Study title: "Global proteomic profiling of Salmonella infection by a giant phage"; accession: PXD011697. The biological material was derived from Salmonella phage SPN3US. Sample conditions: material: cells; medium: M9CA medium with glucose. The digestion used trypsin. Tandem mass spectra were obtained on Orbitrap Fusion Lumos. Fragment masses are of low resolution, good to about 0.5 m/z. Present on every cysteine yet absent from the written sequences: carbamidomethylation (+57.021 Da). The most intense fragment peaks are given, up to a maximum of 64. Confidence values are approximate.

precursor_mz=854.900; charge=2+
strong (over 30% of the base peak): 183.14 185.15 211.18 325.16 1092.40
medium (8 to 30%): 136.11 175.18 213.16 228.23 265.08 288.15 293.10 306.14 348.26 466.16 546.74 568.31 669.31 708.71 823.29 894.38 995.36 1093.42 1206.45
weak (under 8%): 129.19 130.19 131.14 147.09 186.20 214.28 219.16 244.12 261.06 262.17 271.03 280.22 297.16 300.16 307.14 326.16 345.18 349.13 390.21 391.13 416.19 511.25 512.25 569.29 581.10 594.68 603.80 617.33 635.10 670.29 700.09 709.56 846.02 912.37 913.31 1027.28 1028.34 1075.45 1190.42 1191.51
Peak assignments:
y(1): 175.18
y(3): 466.16
y(4): 581.10
y(6): 823.29
y(7): 894.38
y(8): 995.36
y(9): 1092.40
y(9)++: 546.74
y(10): 1206.45
y(10)++: 603.80
y(12)++: 708.71
b(2): 293.10
b(3): 390.21
b(5): 617.33
y(9)-NH3: 1075.45
a(2): 265.08
p-H2O++: 846.02
y(9) isotope: 1093.42
Sequence: YEPLNPTANQDYQR (prob. 99%)
Formula: C74H109N21O26 | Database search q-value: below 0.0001 | Observed mass: 1707.785 Da | Order not shown by the fragments: Y1-E2, N9-Q10, Y12-Q13